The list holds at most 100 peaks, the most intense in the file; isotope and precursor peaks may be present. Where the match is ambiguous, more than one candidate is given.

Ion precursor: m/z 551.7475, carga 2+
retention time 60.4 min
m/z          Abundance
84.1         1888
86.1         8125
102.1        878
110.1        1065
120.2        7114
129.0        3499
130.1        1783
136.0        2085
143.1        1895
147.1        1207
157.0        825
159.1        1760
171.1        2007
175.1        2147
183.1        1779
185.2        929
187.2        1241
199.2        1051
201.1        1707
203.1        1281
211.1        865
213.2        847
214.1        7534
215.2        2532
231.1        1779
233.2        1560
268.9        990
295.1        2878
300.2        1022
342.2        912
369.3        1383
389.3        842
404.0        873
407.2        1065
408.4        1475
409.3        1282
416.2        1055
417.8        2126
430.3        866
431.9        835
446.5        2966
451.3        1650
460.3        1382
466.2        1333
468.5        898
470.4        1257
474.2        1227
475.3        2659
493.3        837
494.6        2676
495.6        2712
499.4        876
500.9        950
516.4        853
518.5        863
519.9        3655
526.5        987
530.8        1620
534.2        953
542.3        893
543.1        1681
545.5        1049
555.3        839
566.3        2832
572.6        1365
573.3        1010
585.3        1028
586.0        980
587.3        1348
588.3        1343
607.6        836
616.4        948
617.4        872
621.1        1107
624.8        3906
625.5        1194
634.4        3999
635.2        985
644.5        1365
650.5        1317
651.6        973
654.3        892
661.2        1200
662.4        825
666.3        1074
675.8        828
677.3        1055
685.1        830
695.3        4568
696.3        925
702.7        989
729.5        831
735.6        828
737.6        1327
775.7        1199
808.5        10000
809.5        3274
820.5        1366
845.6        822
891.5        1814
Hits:
* FM(+15.99)IEDFER - 99%
Modified residues: oxidation on M2
Calculated mass: 1101.4801 Da
Precursor error: +0.3 ppm
Matched intensity: 24%
Cleavages seen: 5 of 7
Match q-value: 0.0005
Protein: Uncharacterized protein (TGME49_274120, S8GJQ7)
Residues: 507-514
Protein's organism: Toxoplasma gondii
Residues the ladder does not order: F1-M2, F6-E7
Explained peaks: 175.1 is y1 | 451.3 is y3 | 566.3 is y4 | 695.3 is y5 | 808.5 is y6 | 295.1 is b2 | 677.3 is y5-H2O | 634.4 is b5-H2O | 86.1 is immonium L/I | 696.3 is y5 isotope | 809.5 is y6 isotope

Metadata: Taxon: Toxoplasma gondii. Proteins were subjected to digestion with trypsin. The spectra were recorded on Orbitrap Eclipse. MS2 resolution: low (0.5 m/z tolerance).